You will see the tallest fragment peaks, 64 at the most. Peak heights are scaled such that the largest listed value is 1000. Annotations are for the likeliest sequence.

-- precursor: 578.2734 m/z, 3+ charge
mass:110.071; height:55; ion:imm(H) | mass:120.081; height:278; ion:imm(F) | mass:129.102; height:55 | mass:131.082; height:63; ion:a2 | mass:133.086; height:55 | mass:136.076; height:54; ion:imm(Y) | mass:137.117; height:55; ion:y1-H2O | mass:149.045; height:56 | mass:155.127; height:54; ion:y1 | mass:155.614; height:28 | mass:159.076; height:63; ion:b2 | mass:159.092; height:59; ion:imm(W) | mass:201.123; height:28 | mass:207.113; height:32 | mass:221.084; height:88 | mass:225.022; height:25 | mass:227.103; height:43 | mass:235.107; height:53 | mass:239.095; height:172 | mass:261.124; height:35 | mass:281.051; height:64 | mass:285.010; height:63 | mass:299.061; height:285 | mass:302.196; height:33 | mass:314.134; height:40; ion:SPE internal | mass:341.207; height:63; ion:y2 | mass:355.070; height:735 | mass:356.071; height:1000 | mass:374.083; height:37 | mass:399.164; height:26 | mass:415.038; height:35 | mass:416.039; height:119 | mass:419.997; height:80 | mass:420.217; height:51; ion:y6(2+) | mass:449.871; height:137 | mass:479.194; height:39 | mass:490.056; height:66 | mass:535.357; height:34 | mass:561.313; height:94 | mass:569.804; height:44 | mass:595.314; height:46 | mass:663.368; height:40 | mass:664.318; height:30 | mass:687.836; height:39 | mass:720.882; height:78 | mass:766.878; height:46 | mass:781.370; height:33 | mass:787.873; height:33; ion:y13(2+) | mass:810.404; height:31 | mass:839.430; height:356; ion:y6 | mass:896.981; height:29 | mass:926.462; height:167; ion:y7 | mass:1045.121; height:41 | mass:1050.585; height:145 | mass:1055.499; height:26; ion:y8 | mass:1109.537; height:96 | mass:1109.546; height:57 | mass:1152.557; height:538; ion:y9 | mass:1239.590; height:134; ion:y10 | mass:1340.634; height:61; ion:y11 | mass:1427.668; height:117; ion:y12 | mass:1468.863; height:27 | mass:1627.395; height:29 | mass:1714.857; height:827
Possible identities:
  TGFSTSPESPYTHWK(+8) (prob. 99%)
Mods: a heavy SILAC label on K15 | Calculated monoisotopic mass: 1731.7984 Da | Precursor mass error: -0.0 ppm | Bonds covered: 10 of 14 | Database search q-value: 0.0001 | Measured neutral mass: 1731.798 Da | Order not fixed by the main ion series: T1-G2, P10-H13

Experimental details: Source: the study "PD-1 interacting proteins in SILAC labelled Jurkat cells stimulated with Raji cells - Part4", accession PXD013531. The sample originates from Homo sapiens. Experimental condition: strain: Jurkat T cells with heavy-labelled Raji B cells; material: PD-1-OST affinity-purified complexes from cell lysate; extract: Strep-Tactin affinity purification. The proteins underwent trypsin digestion. Measured on Orbitrap Fusion Lumos. The software merged each recognised isotope cluster into one peak at charge 1.